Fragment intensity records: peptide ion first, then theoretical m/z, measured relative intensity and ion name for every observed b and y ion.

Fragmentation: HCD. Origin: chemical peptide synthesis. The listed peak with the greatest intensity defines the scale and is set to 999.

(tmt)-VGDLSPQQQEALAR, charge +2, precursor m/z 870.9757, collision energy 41
175.119	490	y(1)
246.156	80	y(2)
329.239	220	b(1)
359.240	60	y(3)
386.260	110	b(2)
430.277	270	y(4)
501.287	999	b(3)
559.320	60	y(5)
614.371	260	b(4)
687.378	60	y(6)
701.403	599	b(5)
815.437	60	y(7)
926.514	130	b(7)
943.496	40	y(8)
1040.548	170	y(9)
1054.573	60	b(8)
1127.580	90	y(10)
1240.664	250	y(11)
1311.674	30	b(10)
1355.691	20	y(12)
1382.711	10	b(11)
1412.713	80	y(13)

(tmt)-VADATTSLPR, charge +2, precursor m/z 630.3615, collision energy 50
175.119	410	y(1)
272.172	440	y(2)
329.239	410	b(1)
385.256	70	y(3)
400.276	220	b(2)
472.288	90	y(4)
515.303	999	b(3)
573.336	50	y(5)
586.340	420	b(4)
674.383	20	y(6)
687.387	230	b(5)
745.420	260	y(7)
788.435	60	b(6)
860.447	10	y(8)
875.467	20	b(7)
931.484	20	y(9)

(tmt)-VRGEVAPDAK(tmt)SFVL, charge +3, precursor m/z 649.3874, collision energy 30
132.102	62	y(1)
231.170	187	y(2)
271.684	21	b(3)(2+)
336.206	146	b(4)(2+)
385.740	104	b(5)(2+)
421.258	458	b(6)(2+)
469.785	62	b(7)(2+)
527.298	999	b(8)(2+)
553.326	229	y(8)(2+)
562.817	62	b(9)(2+)
671.404	42	b(4)
741.446	187	b(10)(2+)
770.472	62	b(5)
784.962	146	b(11)(2+)
822.529	42	y(5)
841.509	208	b(6)
858.496	395	b(12)(2+)
893.566	291	y(6)
908.030	125	b(13)(2+)
1008.593	42	y(7)
1053.589	42	b(8)
1105.646	187	y(8)
1176.683	21	y(9)

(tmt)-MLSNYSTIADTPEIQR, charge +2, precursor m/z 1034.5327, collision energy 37
175.119	310	y(1)
303.178	60	y(2)
361.211	579	b(1)
416.262	210	y(3)
474.295	280	b(2)
561.327	210	b(3)
642.357	190	y(5)
675.370	290	b(4)
743.405	999	y(6)
838.433	140	b(5)
858.432	50	y(7)
925.465	130	b(6)
929.469	120	y(8)
1026.513	190	b(7)
1042.553	50	y(9)
1139.597	60	b(8)
1143.600	50	y(10)
1210.634	50	b(9)
1230.632	110	y(11)
1325.661	150	b(10)
1393.696	60	y(12)
1594.771	60	y(14)

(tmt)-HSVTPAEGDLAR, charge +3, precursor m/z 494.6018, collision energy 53
175.119	589	y(1)
184.118	320	b(1)(2+)
227.634	150	b(2)(2+)
246.156	120	y(2)
327.692	10	b(4)(2+)
359.240	470	y(3)
367.229	999	b(1)
454.261	689	b(2)
474.267	20	y(4)
531.289	120	y(5)
553.330	80	b(3)
654.377	20	b(4)
660.331	50	y(6)
731.368	80	y(7)
828.421	30	y(8)

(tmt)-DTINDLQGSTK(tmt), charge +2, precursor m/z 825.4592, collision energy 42
345.197	999	b(1)
376.276	430	y(1)
446.245	729	b(2)
477.323	220	y(2)
559.329	190	b(3)
564.355	120	y(3)
621.377	310	y(4)
673.372	140	b(4)
749.435	110	y(5)
788.399	689	b(5)
862.520	120	y(6)
901.483	100	b(6)
977.547	40	y(7)
1029.541	60	b(7)
1086.563	30	b(8)
1091.589	40	y(8)
1173.595	10	b(9)
1204.673	10	y(9)
1305.721	10	y(10)

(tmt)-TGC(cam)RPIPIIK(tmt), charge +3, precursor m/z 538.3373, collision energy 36
331.218	70	b(1)
350.252	150	y(4)(2+)
352.689	460	b(4)(2+)
376.276	350	y(1)
388.239	80	b(2)
401.216	40	b(5)(2+)
457.758	140	b(6)(2+)
489.360	450	y(2)
506.284	60	b(7)(2+)
533.371	10	y(7)(2+)
548.270	130	b(3)
562.826	140	b(8)(2+)
602.444	150	y(3)
613.386	10	y(8)(2+)
619.368	110	b(9)(2+)
641.897	110	y(9)(2+)
699.497	999	y(4)
704.371	60	b(4)
812.581	30	y(5)
909.633	240	y(6)
914.508	40	b(6)
1124.645	40	b(8)
1237.729	40	b(9)